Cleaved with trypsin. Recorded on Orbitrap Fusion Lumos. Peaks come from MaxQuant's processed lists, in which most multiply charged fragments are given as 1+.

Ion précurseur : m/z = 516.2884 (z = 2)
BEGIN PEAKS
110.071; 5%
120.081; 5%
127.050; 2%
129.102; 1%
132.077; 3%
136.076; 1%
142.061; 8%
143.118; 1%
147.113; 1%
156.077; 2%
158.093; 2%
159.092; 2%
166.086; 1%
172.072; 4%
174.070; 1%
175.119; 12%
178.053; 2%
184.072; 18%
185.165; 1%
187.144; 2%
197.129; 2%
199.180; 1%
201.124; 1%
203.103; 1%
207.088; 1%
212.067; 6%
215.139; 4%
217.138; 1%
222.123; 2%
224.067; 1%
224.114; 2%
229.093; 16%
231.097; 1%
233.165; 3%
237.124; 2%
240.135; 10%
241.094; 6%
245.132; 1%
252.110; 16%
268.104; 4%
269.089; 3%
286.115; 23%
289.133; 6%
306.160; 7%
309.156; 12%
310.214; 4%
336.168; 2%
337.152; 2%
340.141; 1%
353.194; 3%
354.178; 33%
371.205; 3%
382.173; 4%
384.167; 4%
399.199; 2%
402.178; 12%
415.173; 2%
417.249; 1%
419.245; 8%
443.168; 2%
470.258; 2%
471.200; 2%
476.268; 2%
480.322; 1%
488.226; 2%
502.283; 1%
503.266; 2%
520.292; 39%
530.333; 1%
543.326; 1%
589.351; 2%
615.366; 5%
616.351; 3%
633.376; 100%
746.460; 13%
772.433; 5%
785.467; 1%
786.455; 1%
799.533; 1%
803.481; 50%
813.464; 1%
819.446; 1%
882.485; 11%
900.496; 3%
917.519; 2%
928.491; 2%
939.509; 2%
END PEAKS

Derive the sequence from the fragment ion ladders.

Precursor (2+) at m/z 516.2884: neutral mass 1030.562 Da.

y series | from C-terminus | start H2O + H+ (19.018):
y1 175.119: +156.101 = R
y2 306.160: +131.041 = M
y3 419.245: +113.085 = L/I
y4 520.292: +101.047 = T
y5 633.376: +113.084 = L/I
y6 746.460: +113.084 = L/I
y7 803.481: +57.021 = G
From: last y ion; to: whole peptide (MH+); difference: 228.09 = possibly M + P, or N + N

b ladder (N-terminus first), start = proton (1.007):
b(n) 286.115: +285.108 = a stretch of undetermined residues
b(n) 399.199: +113.084 = L/I

Together the steps give <228.09>GLLTLMR, with each open stretch written as its mass. I and L are not distinguished.

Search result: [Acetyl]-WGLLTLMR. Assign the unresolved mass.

[Acetyl]-W accounts for the 228.09 gap (calc. 228.090).
Total: 1030.563 Da calculated, 1030.562 Da from the precursor.

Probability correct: 99%
Fragment ions: 175.119 = y1+ | 306.160 = y2+ | 419.245 = y3+ | 520.292 = y4+ | 633.376 = y5+ | 746.460 = y6+ | 803.481 = y7+ | 286.115 = b2+ | 399.199 = b3+ | 158.093 = y1-NH3+ | 289.133 = y2-NH3+ | 502.283 = y4-H2O+ | 503.266 = y4-NH3+ | 615.366 = y5-H2O+ | 616.351 = y5-NH3+ | 785.467 = y7-H2O+ | 786.455 = y7-NH3+ | 371.205 = a3+ | 187.144 = internal-LT-CO | 197.129 = internal-LT-H2O | 215.139 = internal-LT | 217.138 = internal-LM-CO | 245.132 = internal-LM | 159.092 = imm W